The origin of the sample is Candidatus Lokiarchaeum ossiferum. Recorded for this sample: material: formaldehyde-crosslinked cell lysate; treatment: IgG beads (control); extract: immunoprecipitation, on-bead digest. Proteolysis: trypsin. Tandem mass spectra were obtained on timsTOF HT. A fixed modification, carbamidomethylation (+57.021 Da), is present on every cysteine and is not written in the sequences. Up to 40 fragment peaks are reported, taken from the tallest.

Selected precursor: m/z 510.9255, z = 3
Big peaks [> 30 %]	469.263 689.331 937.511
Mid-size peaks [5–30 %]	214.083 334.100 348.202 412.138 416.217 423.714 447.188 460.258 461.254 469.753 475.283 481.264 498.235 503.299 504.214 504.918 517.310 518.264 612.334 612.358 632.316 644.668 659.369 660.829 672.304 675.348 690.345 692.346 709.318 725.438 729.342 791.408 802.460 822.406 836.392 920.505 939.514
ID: FM[Oxidation]DAIPDLHTQVK
Estimated confidence: 90%
Mods: oxidation on M2 | Calculated mass: 1529.7548 Da | Error: -0.1 ppm | Share of listed intensity explained: 29% | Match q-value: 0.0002 | From protein: NADH:ubiquinone oxidoreductase-like 20kDa subunit domain-containing protein (NEF87_001642, A0ABY6HR48) | Position in protein: 134-146 | Residues the ladder does not order: M2-I5, P6-D7, T10-K13
Matched peaks: y4 at 475.283, y5 at 612.358, y6 at 725.438, y8 at 937.511, y8 2+ at 469.263, y12 2+ at 692.346, y8-H2O 2+ at 460.258, prec-H2O 3+ at 504.918